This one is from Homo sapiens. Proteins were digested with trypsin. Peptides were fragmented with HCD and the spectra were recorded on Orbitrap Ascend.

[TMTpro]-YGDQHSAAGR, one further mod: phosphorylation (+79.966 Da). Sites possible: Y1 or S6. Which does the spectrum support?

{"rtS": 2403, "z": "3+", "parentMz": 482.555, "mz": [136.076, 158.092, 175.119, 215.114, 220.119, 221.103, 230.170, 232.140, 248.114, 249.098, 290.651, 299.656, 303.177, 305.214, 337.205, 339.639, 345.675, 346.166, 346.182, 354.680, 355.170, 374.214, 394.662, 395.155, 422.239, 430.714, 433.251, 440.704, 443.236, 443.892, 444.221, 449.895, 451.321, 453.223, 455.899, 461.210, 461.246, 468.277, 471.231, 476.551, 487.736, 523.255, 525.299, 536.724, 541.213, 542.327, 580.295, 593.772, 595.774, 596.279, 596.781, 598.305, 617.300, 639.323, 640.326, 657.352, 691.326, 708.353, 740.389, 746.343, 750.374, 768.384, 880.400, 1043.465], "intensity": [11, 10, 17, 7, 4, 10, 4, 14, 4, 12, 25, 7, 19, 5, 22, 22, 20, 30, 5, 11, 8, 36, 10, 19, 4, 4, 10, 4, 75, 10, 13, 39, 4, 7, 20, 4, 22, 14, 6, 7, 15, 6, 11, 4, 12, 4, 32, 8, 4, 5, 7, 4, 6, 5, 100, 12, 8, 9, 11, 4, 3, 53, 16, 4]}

It is S6, and not Y1, that fits y6++ at 339.639, b3 at 640.326 and b4 at 768.384. S6 bears the modification, and the peptide is [TMTpro]-YGDQHS[Phospho]AAGR.

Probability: 0.99
Matched peaks:
y1	175.119
y2	232.140
y3	303.177
y4	374.214
y5	541.213
y6++	339.639
b1	468.277
b2	525.299
b3	640.326
b4	768.384
b5++	453.223
b6++	536.724
y1-NH3	158.092
y2-NH3	215.114
y5-H3PO4	443.236
y6-H3PO4	580.295
y6-H3PO4++	290.651
y7-H3PO4	708.353
y7-H3PO4++	354.680
y7-H2O++	394.662
y7-NH3++	395.155
y9-H3PO4	880.400
y9-H3PO4++	440.704
b4-H2O	750.374
b5-H2O++	444.221
b6-H3PO4++	487.736
b7-H3PO4++	523.255
a4	740.389
precursor-H3PO4+++	449.895
precursor-H2O+++	476.551
imm. Y	136.076
cleaved tag	305.214